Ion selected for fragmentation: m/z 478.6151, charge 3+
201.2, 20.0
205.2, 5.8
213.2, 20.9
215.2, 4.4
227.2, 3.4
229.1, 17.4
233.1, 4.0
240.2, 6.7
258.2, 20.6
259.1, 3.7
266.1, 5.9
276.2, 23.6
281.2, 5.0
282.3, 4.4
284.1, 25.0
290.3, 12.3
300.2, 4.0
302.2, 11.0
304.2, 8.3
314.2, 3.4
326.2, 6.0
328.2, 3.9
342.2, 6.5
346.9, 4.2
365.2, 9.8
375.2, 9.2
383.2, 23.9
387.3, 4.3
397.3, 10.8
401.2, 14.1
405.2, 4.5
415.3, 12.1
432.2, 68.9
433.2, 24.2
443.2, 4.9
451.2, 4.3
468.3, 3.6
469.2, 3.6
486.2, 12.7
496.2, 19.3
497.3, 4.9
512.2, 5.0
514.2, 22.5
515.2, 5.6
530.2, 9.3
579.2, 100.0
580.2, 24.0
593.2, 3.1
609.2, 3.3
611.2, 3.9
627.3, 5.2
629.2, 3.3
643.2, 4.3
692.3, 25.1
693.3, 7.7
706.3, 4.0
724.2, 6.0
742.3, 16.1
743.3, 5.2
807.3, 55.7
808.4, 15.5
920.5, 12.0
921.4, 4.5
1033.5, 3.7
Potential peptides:
  VLSTLLDIFGVEK (confident)
Mods: none; Formula: C67H112N14O20; Theoretical neutral mass: 1432.8177 Da; Precursor mass error: +4.0 ppm; Protein: Uncharacterized protein YfmG (yfmG, O34722); Protein positions: 150-162; Taxon: Bacillus subtilis; Order not shown by the fragments: V1-L2, E12-K13
Marked peaks: 276.2 y2; 375.2 y3; 432.2 y4; 579.2 y5; 290.3 y5^2; 692.3 y6; 346.9 y6^2; 807.3 y7; 920.5 y8; 1033.5 y9; 611.2 y11^2; 213.2 b2; 300.2 b3; 401.2 b4; 201.2 b4^2; 514.2 b5; 627.3 b6; 314.2 b6^2; 742.3 b7; 530.2 b10^2; 415.3 y4-17; 383.2 b4-18; 496.2 b5-18; 486.2 a5; 258.2 y2-18 or b5^2; 433.2 y4 13C; 497.3 b5-18 13C; 515.2 b5 13C; 580.2 y5 13C; 693.3 y6 13C; 743.3 b7 13C; 808.4 y7 13C; 921.4 y8 13C

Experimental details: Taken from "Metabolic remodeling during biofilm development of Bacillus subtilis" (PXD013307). The biological material was derived from Bacillus subtilis subsp. subtilis NCIB 3610 = ATCC 6051 = DSM 10. Sample details: strain: NCIB 3610; material: pellicle biofilm cells; time: 28 h. Digestion of the proteins employed trypsin. MS2 fragmentation method: HCD. MS2 resolution: low (0.5 m/z tolerance).